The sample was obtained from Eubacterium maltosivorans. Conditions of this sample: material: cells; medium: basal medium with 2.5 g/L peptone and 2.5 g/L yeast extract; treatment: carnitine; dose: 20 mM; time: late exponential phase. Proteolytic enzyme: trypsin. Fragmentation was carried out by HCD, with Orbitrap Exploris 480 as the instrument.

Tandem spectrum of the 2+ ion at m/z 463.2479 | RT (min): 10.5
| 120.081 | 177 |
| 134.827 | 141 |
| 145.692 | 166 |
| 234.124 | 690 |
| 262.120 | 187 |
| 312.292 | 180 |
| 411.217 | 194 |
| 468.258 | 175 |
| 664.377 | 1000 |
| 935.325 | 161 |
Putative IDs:
1. NFPVHSPK - high, 90%
PTMs: none
Elemental formula: C43H64N12O11
Calculated monoisotopic mass: 924.4818 Da
Share of listed intensity explained: 73%
Backbone bonds with an ion: 2 of 7
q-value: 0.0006
Precursor neutral mass: 924.481 Da
Interpreted peaks: {"imm F": 120.081, "a(2)": 234.124, "b(2)": 262.120, "y(4)": 468.258, "y(6)": 664.377}